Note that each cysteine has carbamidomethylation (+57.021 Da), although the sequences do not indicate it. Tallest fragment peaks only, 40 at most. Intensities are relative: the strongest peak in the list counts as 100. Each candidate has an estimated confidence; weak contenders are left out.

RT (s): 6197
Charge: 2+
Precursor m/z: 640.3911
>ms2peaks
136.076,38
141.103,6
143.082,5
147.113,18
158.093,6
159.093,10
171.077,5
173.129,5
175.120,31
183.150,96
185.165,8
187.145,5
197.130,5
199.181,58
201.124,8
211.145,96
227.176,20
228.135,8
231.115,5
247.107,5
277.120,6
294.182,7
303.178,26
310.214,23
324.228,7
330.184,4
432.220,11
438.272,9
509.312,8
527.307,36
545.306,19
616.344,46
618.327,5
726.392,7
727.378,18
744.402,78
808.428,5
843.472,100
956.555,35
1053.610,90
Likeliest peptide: ILPLVQAIEQR
Posterior probability: 0.99
Mods: none | Calculated monoisotopic mass: 1278.7660 Da | Mass error: +1.3 ppm | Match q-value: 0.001
Ion assignments: 843.472 y7; 183.150 internal LP-CO; 211.145 internal LP; 1053.610 y9; 744.402 y6; 199.181 a2; 616.344 y5; 527.307 y9++; 956.555 y8; 175.120 y1; 303.178 y2; 310.214 internal PLV; 227.176 b2; 545.306 y4; 727.378 y6-NH3; 432.220 y3; 438.272 internal PLVQ; 228.135 internal VQ; 509.312 internal PLVQA; 726.392 y6-H2O; 324.228 b3; 158.093 y1-NH3

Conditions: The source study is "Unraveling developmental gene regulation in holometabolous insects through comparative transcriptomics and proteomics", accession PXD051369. Sample: Bombyx mori. Conditions of this sample: material: whole animal; time: pupa, day 3 post-pupation; stage: pupa. The protease here was trypsin. The instrument in this experiment was Orbitrap Exploris 480; ions were fragmented by HCD.